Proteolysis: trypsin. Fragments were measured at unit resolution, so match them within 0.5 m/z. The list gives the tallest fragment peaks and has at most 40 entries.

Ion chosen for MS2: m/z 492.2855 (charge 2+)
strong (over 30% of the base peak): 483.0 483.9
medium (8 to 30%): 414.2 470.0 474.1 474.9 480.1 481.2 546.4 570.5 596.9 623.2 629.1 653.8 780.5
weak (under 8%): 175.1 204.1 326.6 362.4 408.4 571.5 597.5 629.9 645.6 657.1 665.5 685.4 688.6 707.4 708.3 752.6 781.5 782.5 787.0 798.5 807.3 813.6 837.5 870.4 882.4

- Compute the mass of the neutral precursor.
  It comes to 982.556 Da, via (m/z − 1.00728) × 2.

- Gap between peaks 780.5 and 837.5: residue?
  Delta = 57.0; match: glycine (G) (residue mass 57.0).

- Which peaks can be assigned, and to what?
  - y2, 204.1
- y4, 414.2
- p-H2O++, 483.0
- b5, 570.5
- b6-H2O, 665.5
- y6, 685.4
- b7, 780.5
- b7 isotope, 781.5
- y7, 813.6
- b8, 837.5

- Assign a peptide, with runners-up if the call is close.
    GLQRDLPGK (98%)